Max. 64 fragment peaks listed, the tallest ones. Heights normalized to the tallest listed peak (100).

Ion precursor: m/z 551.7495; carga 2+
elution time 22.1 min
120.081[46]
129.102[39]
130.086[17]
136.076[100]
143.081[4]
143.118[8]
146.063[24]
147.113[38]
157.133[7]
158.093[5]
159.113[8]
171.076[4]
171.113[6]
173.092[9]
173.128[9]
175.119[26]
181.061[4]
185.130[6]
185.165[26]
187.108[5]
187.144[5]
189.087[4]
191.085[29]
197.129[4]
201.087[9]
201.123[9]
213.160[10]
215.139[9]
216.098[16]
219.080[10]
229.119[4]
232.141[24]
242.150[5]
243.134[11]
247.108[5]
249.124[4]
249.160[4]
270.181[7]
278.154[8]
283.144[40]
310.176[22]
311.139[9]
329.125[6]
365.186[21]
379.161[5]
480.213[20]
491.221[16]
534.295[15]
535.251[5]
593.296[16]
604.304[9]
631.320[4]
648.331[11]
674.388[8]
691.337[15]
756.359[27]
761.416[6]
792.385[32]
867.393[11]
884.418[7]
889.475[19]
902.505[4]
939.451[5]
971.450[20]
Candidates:
- MSQYLDSMK [firm, 99%]
Modified residues: none; Theoretical neutral mass: 1101.4835 Da; Error: +0.9 ppm; Intensity explained: 41%; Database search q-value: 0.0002; Measured neutral mass: 1101.484 Da
Identified fragments: y1-H2O = 129.102, y1-NH3 = 130.086, Imm-Y = 136.076, y1 = 147.113, a2 = 191.085, b2 = 219.080, y2 = 278.154, b3-H2O = 329.125, y3 = 365.186, int SQY = 379.161, y4 = 480.213, y5 = 593.296, y6 = 756.359, y7-NH3 = 867.393, y7 = 884.418, y8 = 971.450
Probable second peptide in the scan: YFTSLSGDGR (2+, m/z 551.76): y1 = 175.119, y2 = 232.141, b2 = 311.139, y5 = 491.221, y6 = 604.304, y7 = 691.337, y8 = 792.385, y9 = 939.451

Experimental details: Origin (species): Gallus gallus. Recorded for this sample: material: enrichment culture cell pellet from caecal digesta; treatment: 13C-labelled myo-inositol, 1 mM; dose: 1 mM; time: 8 hour incubation; medium: anaerobic minimal medium, 39 °C. Digested with trypsin. Instrument = Q Exactive HF; fragmentation = HCD.